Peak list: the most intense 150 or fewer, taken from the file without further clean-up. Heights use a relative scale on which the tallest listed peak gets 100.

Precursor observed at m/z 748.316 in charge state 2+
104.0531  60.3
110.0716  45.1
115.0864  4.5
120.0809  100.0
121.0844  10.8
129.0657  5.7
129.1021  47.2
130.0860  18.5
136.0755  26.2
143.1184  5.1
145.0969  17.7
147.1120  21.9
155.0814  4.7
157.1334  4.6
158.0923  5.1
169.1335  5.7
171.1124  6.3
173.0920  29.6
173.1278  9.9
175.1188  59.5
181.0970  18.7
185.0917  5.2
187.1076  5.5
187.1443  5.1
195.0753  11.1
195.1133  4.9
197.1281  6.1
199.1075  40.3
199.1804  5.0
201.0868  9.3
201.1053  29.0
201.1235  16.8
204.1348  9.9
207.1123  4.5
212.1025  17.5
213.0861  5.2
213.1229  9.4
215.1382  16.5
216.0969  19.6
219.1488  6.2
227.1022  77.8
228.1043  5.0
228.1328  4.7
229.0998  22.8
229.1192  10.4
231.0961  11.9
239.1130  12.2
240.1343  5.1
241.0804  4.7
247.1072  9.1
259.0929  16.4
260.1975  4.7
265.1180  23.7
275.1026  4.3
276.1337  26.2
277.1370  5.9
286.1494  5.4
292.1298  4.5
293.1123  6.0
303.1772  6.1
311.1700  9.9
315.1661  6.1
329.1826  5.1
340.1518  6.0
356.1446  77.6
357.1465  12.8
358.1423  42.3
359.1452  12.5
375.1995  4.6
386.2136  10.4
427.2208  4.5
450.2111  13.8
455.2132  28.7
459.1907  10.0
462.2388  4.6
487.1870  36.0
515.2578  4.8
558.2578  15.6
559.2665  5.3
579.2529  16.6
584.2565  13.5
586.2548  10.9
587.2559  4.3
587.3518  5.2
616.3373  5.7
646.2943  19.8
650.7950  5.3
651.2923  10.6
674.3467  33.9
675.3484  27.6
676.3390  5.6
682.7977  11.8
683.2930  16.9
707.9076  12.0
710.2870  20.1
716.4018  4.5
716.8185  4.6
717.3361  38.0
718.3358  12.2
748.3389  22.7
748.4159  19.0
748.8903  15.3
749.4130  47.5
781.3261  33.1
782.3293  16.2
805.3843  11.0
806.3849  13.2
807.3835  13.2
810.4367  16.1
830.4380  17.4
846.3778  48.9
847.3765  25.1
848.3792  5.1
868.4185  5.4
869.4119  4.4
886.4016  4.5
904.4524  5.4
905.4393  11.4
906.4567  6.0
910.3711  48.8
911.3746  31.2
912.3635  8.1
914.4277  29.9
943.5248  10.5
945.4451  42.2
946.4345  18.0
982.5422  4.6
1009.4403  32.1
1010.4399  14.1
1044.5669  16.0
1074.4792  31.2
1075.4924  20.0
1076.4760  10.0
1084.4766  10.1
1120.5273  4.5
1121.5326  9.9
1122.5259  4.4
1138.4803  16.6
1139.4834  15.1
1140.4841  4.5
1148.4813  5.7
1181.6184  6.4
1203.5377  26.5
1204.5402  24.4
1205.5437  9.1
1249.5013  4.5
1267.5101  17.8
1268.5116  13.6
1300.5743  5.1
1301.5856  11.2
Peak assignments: y1+ +R 175.12; y2+ +Q 303.18; y3+ +M(+15.99) 450.21; y4+ +E 579.25; y5+ +M 710.29; y6+ +A 781.33; y7+ +E 910.37; y8+ +V 1009.44; y9+ +E 1138.48; y10+ +E 1267.51; y11++ +P 682.80; b2+ +MP 229.10; b3+ +E 358.14; b4+ +E 487.19; b5+ +V 586.25; y1-NH3+ 158.09; y2-NH3+ 286.15; y3-CH4SO+ 386.21; y4-CH4SO+ 515.26; y5-CH4SO+ 646.29; y6-CH4SO+ 717.34; y7-CH4SO+ 846.38; y8-CH4SO+ 945.45; y9-CH4SO+ 1074.48; y10-H2O+ 1249.50; y11-CH4SO+ 1300.57; y11-CH4SO++ 650.80; a2+ 201.11; a4+ 459.19; a5+ 558.26; int. PEE 356.14; int. PEEV 455.21; int. PEEVE 584.26; imm(M) 104.05; int. PEE isotope 357.15; b3+ isotope 359.15; a5+ isotope 559.27; b5+ isotope 587.26; y11++ isotope 683.29; y6-CH4SO+ isotope 718.34; y6+ isotope 782.33; y7-CH4SO+ isotope 847.38; y7-CH4SO+ 2nd isotope 848.38; y7+ isotope 911.37; y8+ isotope 1010.44; y9+ isotope 1139.48; y9+ 2nd isotope 1140.48; y10+ isotope 1268.51
Candidate sequences:
1) MPEEVEAMEM(+15.99)QR (prob. 99%)
Molecular formula: C59H98N16O23S3
Calculated mass: 1494.6153 Da
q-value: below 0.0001
Measured neutral mass: 1494.617 Da

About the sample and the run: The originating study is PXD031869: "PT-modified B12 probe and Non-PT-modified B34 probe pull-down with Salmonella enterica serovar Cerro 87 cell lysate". The sample originates from Salmonella enterica subsp. enterica serovar Cerro. Sample details: strain: Cerro 87; material: cell lysate pull-down; medium: LB; treatment: PT-modified DNA probe B12 pull-down. The proteins underwent trypsin digestion. Instrument for these spectra: Q Exactive.